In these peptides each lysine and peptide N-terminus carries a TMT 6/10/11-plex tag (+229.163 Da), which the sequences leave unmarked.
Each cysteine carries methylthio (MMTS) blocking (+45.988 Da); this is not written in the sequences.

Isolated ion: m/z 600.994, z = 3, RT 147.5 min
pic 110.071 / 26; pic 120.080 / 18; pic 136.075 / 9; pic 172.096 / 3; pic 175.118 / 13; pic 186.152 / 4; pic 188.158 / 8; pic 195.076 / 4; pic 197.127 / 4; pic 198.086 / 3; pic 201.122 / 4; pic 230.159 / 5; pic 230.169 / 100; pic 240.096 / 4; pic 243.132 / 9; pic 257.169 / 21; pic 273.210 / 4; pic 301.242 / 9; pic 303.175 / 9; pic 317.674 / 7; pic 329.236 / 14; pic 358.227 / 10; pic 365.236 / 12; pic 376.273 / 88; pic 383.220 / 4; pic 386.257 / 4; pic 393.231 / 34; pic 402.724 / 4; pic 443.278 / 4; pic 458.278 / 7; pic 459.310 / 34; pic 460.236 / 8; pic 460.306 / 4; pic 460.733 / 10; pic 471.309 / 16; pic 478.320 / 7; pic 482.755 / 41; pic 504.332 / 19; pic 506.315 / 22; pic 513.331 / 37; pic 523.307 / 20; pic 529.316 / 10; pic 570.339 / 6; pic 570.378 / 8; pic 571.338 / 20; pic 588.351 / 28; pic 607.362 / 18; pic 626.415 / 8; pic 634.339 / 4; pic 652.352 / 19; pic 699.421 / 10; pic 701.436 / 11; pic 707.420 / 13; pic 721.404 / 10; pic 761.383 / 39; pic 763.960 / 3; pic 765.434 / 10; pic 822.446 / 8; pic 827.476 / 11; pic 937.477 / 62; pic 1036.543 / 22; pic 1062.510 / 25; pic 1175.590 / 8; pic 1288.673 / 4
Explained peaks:
136.075	Imm-Y
230.169	cleaved tag
317.674	y3-H2O++
365.236	a1+
376.273	y1+
383.220	y4++
393.231	b1+
459.310	y2-CH4SO+
478.320	a2+
506.315	b2+
523.307	y2+
588.351	y3-CH4SO+
607.362	b3+
634.339	y3-H2O+
652.352	y3+
701.436	y4-CH4SO+
721.404	b4+
765.434	y4+
822.446	b5+
937.477	b6+
1036.543	b7+
Matches:
  YITNTDVLEM[Oxidation]K (confidence 99%)
PTMs: oxidation on M10; Chemical formula: C74[13C]8H135N15[15N]2O25S; Share of listed intensity explained: 52%; Bonds covered: 10 of 10; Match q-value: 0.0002
Probably mixed in: VESTDVSDLLHK (3+), giving b2+ 458.278, y2+ 513.331, y3+ 626.415, b5+ 761.383, b8+ 1062.510, b9+ 1175.590, b10+ 1288.673

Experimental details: Species listed for the study: Mus musculus and Rattus norvegicus. The protease here was trypsin. Acquisition was done on Q Exactive HF.